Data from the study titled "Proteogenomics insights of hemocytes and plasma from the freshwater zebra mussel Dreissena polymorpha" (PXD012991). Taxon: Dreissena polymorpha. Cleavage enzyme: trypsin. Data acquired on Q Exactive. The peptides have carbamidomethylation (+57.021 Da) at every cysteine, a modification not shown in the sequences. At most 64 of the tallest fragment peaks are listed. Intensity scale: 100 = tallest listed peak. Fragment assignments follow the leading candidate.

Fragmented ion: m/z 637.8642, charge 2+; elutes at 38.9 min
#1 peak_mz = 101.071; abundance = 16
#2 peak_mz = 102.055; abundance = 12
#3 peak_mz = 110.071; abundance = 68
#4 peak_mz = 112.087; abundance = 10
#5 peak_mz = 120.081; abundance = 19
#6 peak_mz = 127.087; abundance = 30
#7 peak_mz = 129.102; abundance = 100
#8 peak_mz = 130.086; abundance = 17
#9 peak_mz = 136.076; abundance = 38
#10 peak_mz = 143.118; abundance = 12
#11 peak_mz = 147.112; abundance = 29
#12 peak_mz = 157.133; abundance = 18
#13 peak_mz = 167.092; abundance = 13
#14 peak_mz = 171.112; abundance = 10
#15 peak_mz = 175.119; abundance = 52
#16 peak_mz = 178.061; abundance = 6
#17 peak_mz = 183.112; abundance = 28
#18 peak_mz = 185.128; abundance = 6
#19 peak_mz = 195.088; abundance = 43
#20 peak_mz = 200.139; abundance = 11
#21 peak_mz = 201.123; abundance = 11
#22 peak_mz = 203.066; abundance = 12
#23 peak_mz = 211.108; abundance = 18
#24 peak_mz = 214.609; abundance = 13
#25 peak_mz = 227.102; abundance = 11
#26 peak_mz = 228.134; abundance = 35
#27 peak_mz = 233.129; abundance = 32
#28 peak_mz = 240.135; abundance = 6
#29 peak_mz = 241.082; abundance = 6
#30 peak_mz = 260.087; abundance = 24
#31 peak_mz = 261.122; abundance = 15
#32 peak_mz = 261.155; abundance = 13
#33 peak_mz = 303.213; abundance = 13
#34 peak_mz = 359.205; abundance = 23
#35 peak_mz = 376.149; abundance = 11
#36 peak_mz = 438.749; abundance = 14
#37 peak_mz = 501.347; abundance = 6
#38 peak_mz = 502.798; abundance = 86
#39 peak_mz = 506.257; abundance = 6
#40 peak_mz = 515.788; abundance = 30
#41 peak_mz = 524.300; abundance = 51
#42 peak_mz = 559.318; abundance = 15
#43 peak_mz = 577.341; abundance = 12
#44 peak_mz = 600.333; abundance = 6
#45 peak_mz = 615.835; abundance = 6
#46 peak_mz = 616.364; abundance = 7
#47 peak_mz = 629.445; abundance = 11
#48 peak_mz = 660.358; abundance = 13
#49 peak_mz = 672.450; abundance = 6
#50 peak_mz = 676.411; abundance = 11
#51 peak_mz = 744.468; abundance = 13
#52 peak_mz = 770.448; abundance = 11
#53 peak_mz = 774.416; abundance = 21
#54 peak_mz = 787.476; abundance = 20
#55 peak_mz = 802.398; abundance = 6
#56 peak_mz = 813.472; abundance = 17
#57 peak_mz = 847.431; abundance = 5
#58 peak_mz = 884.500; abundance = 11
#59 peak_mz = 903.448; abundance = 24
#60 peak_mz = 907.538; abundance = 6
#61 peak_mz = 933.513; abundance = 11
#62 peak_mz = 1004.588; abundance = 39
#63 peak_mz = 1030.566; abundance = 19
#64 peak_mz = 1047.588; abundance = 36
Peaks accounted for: y1 +K (147.112); y2 +R (303.213); y4 +VV (501.347); y5 +K(+43.01) (672.450); y6 +D (787.476); y8 +PY (1047.588); y8++ (524.300); b2 +LN (228.134); y1-H2O (129.102); y1-NH3 (130.086); y6-NH3 (770.448); y7-NH3 (933.513); y8-NH3 (1030.566); y8-NH3++ (515.788); b2-NH3 (211.108); a2 (200.139); internal PYD (376.149); imm R-NH3 (112.087); imm Y (136.076)
Peptide: LNPYDK(+43.01)VVRK, strong
Modified residues: carbamylation on K6
Chemical formula: C57H95N17O16
Theoretical neutral mass: 1273.7143 Da
Precursor mass error: -0.3 ppm
Intensity explained: 36%
Bond coverage: 6 of 9
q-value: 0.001
Protein's organism: Dreissena polymorpha
Observed mass: 1273.714 Da